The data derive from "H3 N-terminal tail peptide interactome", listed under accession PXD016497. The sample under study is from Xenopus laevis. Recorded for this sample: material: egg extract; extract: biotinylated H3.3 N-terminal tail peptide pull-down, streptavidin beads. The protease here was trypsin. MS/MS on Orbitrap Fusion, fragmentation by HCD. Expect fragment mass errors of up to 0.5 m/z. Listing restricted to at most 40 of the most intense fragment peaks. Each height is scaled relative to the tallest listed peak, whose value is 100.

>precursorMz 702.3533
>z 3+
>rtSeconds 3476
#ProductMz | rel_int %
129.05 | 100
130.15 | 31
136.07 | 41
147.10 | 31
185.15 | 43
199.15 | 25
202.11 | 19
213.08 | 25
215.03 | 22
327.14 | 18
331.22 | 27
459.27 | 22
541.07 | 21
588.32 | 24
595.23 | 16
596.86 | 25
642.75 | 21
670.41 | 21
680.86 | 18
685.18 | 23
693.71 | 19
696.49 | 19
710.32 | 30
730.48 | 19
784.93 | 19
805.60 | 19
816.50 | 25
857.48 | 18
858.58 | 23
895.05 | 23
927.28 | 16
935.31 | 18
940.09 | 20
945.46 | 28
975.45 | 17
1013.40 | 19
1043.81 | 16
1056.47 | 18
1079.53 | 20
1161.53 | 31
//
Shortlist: {"KFGYVDFSSEEEVEKALK": 0.99}
Mods: none
Precursor mass error: +0.8 ppm
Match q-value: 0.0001
Observed mass: 2104.038 Da
Order taken from the database: K1-Y4, S9-E10, E12-V13, A16-L17
Fragment ions: 129.05 = y1-H2O+ | 136.07 = imm Y | 147.10 = y1+ | 331.22 = y3+ | 459.27 = y4+ | 588.32 = y5+ | 595.23 = b5+ | 670.41 = y6-NH3+ | 696.49 = precursor-H2O+++ | 710.32 = b6+ | 805.60 = y14++ | 816.50 = y7+ | 857.48 = b7+ | 945.46 = y8+ | 1013.40 = b9-H2O+ | 1161.53 = y10+